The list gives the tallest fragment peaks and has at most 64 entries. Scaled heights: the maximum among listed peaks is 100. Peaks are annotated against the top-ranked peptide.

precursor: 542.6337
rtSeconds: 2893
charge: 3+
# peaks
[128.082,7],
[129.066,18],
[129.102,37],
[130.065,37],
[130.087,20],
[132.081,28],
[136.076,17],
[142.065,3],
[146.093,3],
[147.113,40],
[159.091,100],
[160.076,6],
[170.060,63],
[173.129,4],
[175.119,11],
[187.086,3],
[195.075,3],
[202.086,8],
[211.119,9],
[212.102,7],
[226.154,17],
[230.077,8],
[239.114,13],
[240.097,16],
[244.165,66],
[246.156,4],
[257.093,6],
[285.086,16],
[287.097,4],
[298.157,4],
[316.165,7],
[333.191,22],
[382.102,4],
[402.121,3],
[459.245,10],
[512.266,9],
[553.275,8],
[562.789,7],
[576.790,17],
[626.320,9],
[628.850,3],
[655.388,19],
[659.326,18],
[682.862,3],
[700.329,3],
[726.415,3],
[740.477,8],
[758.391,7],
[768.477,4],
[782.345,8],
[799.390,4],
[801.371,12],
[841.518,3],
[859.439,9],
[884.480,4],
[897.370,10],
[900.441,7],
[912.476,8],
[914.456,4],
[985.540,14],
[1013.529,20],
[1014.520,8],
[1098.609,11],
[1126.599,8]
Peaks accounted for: 147.113: y1; 244.165: y2; 1098.609: y9; 628.850: y11(2+); 129.102: y1-H2O; 130.087: y1-NH3; 226.154: y2-H2O; 239.114: b2-H2O; 240.097: b2-NH3; 512.266: b9-H2O(2+); 576.790: b10-H2O(2+); 626.320: b11-H2O(2+); 682.862: b12-H2O(2+)
Interpretation: QQLTGELRDEVLPK
Probability correct: 90%
Precursor error: +0.5 ppm | Intensity explained: 30% | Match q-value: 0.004 | Source protein: ATP-dependent protease ATPase subunit HslU (hslU, A0A1I7NSZ4) | Position in protein: 38-51

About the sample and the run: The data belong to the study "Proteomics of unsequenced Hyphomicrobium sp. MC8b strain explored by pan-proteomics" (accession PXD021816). The sample was obtained from Hyphomicrobium sp. MC8b. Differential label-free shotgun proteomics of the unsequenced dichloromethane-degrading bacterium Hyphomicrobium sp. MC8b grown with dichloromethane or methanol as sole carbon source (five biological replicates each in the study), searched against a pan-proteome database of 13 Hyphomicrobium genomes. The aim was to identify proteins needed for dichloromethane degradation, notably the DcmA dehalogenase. Sample details: strain: MC8b; material: cells; medium: mineral minimal medium; time: exponential phase; genome: PRJEB40967. For digestion, trypsin was used. The data come from Q Exactive HF.